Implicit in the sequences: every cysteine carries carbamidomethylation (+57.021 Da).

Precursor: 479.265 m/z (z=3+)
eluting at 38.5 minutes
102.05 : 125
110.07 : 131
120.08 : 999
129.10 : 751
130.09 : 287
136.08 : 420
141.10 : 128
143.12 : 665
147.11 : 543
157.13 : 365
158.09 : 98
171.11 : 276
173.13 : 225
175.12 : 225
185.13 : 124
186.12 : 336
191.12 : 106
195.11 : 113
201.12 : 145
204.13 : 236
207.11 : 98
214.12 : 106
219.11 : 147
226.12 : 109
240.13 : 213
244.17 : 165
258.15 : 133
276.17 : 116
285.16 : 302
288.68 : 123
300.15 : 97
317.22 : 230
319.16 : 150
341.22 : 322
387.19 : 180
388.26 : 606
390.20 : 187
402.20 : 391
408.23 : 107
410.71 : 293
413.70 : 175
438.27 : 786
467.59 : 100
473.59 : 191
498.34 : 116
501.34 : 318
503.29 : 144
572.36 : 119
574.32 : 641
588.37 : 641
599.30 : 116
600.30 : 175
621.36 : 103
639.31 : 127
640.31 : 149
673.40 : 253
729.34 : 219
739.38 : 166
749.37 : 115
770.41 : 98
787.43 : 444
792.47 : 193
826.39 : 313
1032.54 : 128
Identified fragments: y1 +K (147.11) | y3 +GL (317.22) | y4 +A (388.26) | y5 +L (501.34) | y6 +S (588.37) | y8 +GF (792.47) | b2 +KE (258.15) | y1-H2O (129.10) | y1-NH3 (130.09) | y10-H2O (1032.54) | b2-H2O (240.13) | parent-NH3+++ (473.59) | Imm-E (102.05) | Imm-F (120.08)
Match: KEKEEGFSLAGLK
Assignment confidence: very strong
Close rivals: none close
Modified residues: none; Formula: C64H106N16O21; Theoretical neutral mass: 1434.7718 Da; Intensity explained: 33%; Protein's organism: Toxoplasma gondii; Stretches of unproven order: K1-E2, K3-E5, G6-F7, G11-L12

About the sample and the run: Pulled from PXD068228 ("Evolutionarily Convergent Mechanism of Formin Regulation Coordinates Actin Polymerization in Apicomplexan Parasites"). In terms of species, the sample is from Toxoplasma gondii ME49. Conditions of this sample: strain: ME49; extract: in-gel tryptic digest. Proteins were cut into peptides with trypsin. MS used: Orbitrap Eclipse.